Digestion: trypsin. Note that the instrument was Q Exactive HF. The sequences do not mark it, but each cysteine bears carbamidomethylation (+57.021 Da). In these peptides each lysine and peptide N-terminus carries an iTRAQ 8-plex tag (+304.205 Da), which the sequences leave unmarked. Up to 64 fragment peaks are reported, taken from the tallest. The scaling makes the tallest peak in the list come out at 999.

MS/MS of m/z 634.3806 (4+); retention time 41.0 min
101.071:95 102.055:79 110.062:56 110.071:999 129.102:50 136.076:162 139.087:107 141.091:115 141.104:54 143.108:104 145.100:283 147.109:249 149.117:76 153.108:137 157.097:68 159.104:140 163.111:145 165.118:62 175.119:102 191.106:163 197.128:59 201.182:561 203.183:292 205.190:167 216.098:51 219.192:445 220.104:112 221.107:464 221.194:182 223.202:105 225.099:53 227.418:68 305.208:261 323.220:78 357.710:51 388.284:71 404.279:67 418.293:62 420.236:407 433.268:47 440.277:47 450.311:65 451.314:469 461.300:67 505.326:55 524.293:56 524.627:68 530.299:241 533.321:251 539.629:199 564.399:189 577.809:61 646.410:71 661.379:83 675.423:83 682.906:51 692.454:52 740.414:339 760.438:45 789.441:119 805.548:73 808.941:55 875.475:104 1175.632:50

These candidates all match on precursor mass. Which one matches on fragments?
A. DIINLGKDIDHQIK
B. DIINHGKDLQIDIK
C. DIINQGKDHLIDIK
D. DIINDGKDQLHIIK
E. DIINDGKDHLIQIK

Candidate E, DIINDGKDHLIQIK.

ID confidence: 99%
Peak annotations:
451.31 y1
564.40 y2
692.45 y3
805.55 y4
420.24 b1
533.32 b2
646.41 b3
760.44 b4
875.48 b5
682.91 b7(2+)
740.41 b8(2+)
808.94 b9(2+)
539.63 b9(3+)
675.42 y3-NH3
505.33 a2
101.07 Imm-Q
110.07 Imm-H